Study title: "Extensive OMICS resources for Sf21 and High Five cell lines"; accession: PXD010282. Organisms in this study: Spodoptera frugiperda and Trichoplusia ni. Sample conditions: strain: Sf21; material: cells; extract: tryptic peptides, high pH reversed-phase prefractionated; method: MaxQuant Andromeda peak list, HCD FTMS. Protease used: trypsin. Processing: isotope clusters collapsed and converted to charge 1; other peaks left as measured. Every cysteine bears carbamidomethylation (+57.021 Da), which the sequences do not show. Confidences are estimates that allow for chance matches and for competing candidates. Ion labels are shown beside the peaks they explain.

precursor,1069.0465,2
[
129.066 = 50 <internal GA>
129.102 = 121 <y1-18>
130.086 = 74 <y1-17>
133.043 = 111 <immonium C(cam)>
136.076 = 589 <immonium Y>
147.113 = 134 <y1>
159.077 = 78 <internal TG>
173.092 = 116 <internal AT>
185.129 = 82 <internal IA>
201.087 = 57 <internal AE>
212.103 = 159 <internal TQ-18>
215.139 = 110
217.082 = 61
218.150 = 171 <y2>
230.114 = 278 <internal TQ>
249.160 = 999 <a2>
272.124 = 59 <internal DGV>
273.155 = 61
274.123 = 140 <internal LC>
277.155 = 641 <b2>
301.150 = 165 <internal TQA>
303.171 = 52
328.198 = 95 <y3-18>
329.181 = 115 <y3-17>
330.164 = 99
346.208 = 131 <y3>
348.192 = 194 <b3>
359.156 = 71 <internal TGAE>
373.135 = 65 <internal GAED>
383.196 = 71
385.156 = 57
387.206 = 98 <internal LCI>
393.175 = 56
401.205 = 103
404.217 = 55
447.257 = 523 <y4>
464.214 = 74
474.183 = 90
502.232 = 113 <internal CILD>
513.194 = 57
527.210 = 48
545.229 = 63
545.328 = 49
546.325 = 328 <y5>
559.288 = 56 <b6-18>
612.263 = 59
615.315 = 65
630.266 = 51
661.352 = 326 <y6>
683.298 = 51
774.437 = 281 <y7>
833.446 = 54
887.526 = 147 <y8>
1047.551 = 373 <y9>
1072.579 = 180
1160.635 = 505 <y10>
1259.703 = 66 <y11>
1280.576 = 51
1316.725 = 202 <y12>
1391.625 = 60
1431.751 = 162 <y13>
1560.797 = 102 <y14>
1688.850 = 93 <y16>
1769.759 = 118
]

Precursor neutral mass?
The m/z less the proton mass (1.00728), all multiplied by 2, is 2136.078 Da.

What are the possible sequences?
YIATGAEDGVLCILDVTQAK
Conf.: 99%

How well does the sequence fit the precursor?
m/z (calc) = 1069.0459; error = +0.5 ppm.

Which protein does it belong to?
SFRICE_024757 (SFRICE_024757, A0A2H1VQL1, Spodoptera frugiperda), residues 478 to 497; number of other genes with the same peptide: 1.